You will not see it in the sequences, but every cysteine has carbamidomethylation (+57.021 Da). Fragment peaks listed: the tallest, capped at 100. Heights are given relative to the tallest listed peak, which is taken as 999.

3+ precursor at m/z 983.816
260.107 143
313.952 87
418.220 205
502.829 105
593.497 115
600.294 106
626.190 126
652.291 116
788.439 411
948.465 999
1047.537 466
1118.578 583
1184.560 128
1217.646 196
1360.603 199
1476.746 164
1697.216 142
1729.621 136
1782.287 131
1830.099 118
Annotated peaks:
948.465  y8
1118.578  y10
1047.537  y9
788.439  y7
418.220  y3
1360.603  b14
1217.646  y11
1476.746  y13
260.107  MQ internal
600.294  b6
ID: ISGNLDSPEGGFDAIMQVAVCGSLIGWR
Certainty: fairly confident
Elemental formula: C128H201N35O41S2
Calculated monoisotopic mass: 2948.4161 Da
Intensity explained: 74%
Cleavages seen: 9 of 27
Protein's organism: Mus musculus

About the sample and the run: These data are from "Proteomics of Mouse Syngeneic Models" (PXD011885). Sample: Mus musculus. Recorded for this sample: strain: 4T1; tumor type: breast cancer; extract: membrane-enriched fraction. For digestion, trypsin was used. Spectra were acquired by HCD fragmentation; the instrument was Q Exactive.